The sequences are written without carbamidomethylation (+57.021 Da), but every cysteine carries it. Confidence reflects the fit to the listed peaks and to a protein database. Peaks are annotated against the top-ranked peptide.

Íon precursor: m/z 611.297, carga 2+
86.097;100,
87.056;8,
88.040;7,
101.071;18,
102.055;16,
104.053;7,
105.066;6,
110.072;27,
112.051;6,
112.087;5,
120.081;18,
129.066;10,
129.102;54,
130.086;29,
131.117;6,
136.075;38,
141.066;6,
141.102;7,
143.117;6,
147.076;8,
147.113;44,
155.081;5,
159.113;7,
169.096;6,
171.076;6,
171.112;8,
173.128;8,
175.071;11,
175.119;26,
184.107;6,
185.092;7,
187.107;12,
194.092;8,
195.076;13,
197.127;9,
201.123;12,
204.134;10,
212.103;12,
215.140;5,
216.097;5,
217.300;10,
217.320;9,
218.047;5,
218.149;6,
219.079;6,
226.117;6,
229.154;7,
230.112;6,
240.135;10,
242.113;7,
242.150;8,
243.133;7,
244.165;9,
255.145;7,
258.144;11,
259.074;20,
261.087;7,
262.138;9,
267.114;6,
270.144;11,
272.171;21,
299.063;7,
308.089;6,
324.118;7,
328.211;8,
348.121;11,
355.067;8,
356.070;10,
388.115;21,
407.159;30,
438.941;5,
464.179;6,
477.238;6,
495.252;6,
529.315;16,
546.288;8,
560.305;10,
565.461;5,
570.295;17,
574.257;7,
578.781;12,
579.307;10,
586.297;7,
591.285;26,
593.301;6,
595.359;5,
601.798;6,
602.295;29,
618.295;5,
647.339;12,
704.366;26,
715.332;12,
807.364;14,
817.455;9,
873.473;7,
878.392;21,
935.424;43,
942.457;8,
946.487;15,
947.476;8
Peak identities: 175.119 is y1 +R; 477.238 is y4 +TNS; 591.285 is y5 +N; 704.366 is y6 +L; 817.455 is y7 +L; 946.487 is y8 +E; 574.257 is y5-NH3; 212.103 is b2-CH4SO; 259.074 is b2-NH3; 388.115 is b3-NH3; 101.071 is a1; 602.295 is precursor-H2O²⁺; 86.097 is immonium L/I; 87.056 is immonium N; 102.055 is immonium E; 104.053 is immonium M; 112.087 is immonium R-NH3
ID: QM(ox)ELLNTNSR
Conf.: 99%
Mods: oxidation on M2 | Formula: C48H84N16O19S | Monoisotopic mass: 1220.5819 Da | Cleavages seen: 6 of 9 | Protein match: Ethanolamine-phosphate phospho-lyase (etnppl, Q7SY54) | Taxon: Danio rerio
Probable second peptide in the scan: SSLGACSGLQDK (2+, m/z 611.79): 147.113 is y1; 175.071 is b2; 262.138 is y2; 560.305 is y5; 647.339 is y6; 807.364 is y7; 935.424 is y9

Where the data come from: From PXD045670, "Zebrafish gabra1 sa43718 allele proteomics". The origin of the sample is Danio rerio. Proteomics of whole brain homogenates from zebrafish larvae carrying the gabra1 sa43718 nonsense allele compared with wildtype siblings. Pools of nine brains per genotype with two biological replicates were analysed to find proteins with abnormal expression after loss of gabra1 function. Conditions of this sample: material: whole brain homogenate. Proteins were digested with trypsin. Instrument = Q Exactive.